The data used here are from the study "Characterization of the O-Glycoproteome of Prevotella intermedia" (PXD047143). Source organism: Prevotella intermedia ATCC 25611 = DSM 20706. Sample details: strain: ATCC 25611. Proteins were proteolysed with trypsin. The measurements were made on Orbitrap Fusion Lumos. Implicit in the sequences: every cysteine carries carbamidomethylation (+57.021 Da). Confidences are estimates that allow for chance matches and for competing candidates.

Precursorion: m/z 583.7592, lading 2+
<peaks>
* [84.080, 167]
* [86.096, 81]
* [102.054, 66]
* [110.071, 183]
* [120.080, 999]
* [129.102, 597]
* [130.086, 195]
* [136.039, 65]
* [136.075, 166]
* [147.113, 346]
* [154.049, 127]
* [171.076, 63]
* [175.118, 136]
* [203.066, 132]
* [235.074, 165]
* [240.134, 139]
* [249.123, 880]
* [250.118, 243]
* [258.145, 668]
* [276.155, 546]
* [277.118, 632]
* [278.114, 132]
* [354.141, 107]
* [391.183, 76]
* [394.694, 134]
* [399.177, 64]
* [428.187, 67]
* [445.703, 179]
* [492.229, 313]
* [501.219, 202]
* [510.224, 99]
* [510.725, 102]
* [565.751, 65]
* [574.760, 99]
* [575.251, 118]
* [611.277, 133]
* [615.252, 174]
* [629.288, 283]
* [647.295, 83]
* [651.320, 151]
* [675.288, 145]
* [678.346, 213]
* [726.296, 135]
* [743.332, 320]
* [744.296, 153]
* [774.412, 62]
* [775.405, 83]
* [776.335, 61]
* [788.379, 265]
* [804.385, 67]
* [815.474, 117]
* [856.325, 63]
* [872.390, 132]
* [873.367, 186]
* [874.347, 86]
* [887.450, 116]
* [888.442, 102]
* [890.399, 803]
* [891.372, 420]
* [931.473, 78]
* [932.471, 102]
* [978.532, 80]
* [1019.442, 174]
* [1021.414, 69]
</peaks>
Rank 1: FEFNHTDEK (confidence 0.99)
Mods: none
Formula: C52H71N13O18
Calculated mass: 1165.5040 Da
Matched intensity: 66%
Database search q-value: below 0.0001
Neutral mass: 1165.504 Da
Stretches of unproven order: none
Interpreted peaks: 147.113 y1+, 276.155 y2+, 391.183 y3+, 492.229 y4+, 629.288 y5+, 743.332 y6+, 890.399 y7+, 445.703 y7++, 1019.442 y8+, 510.224 y8++, 277.118 b2+, 675.288 b5+, 776.335 b6+, 129.102 y1-H2O+, 130.086 y1-NH3+, 258.145 y2-H2O+, 611.277 y5-H2O+, 872.390 y7-H2O+, 501.219 y8-H2O++, 249.123 a2+, 647.295 a5+, 575.251 precursor-NH3++, 354.141 HTD internal, 399.177 FNH internal, 84.080 imm K-NH3, 102.054 imm E, 110.071 imm H, 120.080 imm F, 510.725 y8++ 13C